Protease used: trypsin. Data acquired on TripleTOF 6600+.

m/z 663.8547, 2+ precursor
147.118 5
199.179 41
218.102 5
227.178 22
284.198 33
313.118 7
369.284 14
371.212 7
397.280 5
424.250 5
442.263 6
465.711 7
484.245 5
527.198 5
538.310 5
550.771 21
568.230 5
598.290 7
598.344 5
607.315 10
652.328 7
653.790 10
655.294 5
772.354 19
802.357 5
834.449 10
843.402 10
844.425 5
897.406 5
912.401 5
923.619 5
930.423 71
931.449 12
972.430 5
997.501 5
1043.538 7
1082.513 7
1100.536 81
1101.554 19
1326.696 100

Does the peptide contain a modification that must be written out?
The answer is no.

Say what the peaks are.
772.354 is y7, 843.402 is y8 +A, 930.423 is y9 +S, 465.711 is y9²⁺, 1100.536 is y11 +GL, 550.771 is y11²⁺, 607.315 is y12²⁺ +I, 227.178 is b2 +LI, 284.198 is b3 +G, 397.280 is b4 +L, 1043.538 is b11, 912.401 is y9-H2O, 1082.513 is y11-H2O, 199.179 is a2, 369.284 is a4, 1326.696 is precursor

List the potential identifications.
  LIGLSANGTESHK - 0.99